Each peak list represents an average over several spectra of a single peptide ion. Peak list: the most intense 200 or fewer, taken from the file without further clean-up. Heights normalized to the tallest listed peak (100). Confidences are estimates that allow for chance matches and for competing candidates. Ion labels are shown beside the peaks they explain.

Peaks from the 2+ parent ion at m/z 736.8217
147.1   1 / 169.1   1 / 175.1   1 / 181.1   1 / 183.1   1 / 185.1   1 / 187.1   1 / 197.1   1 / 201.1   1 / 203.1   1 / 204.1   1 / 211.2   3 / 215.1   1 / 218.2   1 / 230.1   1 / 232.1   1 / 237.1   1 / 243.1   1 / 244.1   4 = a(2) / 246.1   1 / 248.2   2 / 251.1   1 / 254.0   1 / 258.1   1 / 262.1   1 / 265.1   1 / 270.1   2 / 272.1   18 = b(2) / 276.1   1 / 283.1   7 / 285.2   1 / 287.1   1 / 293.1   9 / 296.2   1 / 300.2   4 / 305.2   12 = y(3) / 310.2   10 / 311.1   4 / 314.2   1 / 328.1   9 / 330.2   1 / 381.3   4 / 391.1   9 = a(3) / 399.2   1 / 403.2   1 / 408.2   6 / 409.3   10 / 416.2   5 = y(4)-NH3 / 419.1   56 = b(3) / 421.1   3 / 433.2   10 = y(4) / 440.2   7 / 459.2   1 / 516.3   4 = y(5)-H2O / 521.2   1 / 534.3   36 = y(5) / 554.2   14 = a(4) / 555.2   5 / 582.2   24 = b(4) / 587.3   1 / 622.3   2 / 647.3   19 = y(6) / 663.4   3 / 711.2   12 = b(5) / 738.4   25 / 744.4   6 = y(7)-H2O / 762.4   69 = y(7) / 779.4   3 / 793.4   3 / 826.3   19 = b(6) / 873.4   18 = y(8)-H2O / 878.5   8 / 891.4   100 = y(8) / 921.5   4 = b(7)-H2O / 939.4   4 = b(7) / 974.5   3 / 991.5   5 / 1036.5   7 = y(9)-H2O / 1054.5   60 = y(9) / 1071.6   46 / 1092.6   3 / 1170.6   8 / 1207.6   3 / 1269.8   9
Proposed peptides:
1. Q[-17.0265]C[+57.0215]FYEDITQGTK, 0.99
Modifications: cyclisation to pyroglutamate on Q1 and carbamidomethylation on C2; Bonds covered: 8 of 11; Taxon: Rattus norvegicus

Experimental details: The sample is from Rattus norvegicus. Ion dissociation was performed by CID. MS2 resolution: low (0.5 m/z tolerance).